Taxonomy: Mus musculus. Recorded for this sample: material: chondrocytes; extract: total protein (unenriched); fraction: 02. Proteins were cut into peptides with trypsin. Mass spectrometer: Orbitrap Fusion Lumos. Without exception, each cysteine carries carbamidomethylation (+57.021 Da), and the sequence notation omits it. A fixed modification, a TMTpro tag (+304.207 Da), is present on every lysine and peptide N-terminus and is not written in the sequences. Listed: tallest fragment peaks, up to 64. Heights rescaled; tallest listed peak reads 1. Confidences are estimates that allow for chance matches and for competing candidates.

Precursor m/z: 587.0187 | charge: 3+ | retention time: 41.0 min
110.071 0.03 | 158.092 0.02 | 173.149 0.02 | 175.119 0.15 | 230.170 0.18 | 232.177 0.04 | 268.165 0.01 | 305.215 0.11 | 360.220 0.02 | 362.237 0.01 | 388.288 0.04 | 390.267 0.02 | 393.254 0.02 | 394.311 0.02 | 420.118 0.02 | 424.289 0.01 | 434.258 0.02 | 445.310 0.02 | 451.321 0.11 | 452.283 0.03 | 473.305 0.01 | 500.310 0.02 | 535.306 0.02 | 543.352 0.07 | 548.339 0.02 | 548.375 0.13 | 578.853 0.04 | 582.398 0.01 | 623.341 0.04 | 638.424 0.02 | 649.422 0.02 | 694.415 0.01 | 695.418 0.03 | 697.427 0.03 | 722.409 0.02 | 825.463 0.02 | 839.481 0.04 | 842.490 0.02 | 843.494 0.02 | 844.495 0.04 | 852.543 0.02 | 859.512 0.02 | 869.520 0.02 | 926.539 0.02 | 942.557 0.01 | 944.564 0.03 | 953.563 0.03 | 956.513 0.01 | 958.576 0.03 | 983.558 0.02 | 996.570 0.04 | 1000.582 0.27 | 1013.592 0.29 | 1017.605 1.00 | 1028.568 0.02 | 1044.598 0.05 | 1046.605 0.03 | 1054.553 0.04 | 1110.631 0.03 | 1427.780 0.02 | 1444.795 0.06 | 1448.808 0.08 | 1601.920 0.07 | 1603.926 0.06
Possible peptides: {"KDEETPK": "probable"}
Molecular formula: C59[13C]21H134N12[15N]6O24
Monoisotopic mass: 1758.0345 Da
Error: -0.1 ppm
Share of listed intensity explained: 11%
Order not fixed by the main ion series: K1-D2
Annotation:
451.321: y(1)
548.375: y(2)
649.422: y(3)
852.543: b(2)
1110.631: b(4)
305.215: tag ion